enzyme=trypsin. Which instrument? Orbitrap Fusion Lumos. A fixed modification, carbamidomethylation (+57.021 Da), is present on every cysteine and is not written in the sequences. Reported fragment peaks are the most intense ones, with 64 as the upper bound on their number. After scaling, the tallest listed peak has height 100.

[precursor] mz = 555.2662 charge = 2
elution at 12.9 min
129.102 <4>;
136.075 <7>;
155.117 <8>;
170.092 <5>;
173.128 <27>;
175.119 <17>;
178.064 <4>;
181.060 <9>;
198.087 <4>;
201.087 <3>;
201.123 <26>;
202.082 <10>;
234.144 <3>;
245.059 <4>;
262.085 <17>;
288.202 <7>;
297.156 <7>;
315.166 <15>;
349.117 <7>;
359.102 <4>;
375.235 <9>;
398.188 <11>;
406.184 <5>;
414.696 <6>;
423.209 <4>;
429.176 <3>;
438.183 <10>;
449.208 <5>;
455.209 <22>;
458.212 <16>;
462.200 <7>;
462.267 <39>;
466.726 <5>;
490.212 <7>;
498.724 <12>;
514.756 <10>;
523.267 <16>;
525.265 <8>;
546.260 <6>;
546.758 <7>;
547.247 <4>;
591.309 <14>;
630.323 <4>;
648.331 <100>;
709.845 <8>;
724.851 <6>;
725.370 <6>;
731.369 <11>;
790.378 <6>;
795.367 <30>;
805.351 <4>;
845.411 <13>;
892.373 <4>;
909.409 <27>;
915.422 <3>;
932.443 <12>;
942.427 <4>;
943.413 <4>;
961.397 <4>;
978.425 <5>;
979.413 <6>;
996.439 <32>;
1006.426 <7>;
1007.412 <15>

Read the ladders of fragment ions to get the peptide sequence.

Given a precursor m/z of 555.2662 and a charge of 2+, the neutral mass equals 1108.518 Da.

From the C-terminus, the y series, with water plus one proton (19.018) as its origin:
y1 175.119: +156.101 = R
y2 288.202: +113.083 = L/I
y3 375.235: +87.033 = S
y4 462.267: +87.032 = S
y5 591.309: +129.042 = E
y6 648.331: +57.022 = G
y7 795.367: +147.036 = M(+15.99)
y8 909.409: +114.042 = N
y9 996.439: +87.030 = S
What is left from the last y ion to MH+: 113.09 = L/I

b fragments, read from the N-terminus, starting with one proton (1.007):
b2 201.123: +200.116 = possibly L/I + S, or T + V
b3 315.166: +114.043 = N
b4 462.200: +147.034 = M(+15.99)

Matched peptide: LSNM[Oxidation]GESSLR. Calculated mass: 1108.518 Da. The mass differences alone cannot distinguish L from I.

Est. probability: 0.99
Labelled peaks: y1 +R (175.119) | y2 +L (288.202) | y3 +S (375.235) | y4 +S (462.267) | y5 +E (591.309) | y6 +G (648.331) | y7 +M[Oxidation] (795.367) | y7++ (398.188) | y8 +N (909.409) | y8++ (455.209) | y9 +S (996.439) | y9++ (498.724) | b2 +LS (201.123) | b3 +N (315.166) | b4 +M[Oxidation] (462.200) | y6-H2O (630.323) | y7-CH4SO (731.369) | y8-CH4SO (845.411) | y8-CH4SO++ (423.209) | y9-CH4SO (932.443) | y9-H2O (978.425) | y9-NH3 (979.413) | y9-CH4SO++ (466.726) | y9-NH3++ (490.212) | b3-H2O (297.156) | a2 (173.128) | p-CH4SO++ (523.267) | p-H2O++ (546.260) | p-NH3++ (546.758) | internal SN (202.082) | internal NM[Oxidation] (262.085) | internal SNM[Oxidation] (349.117)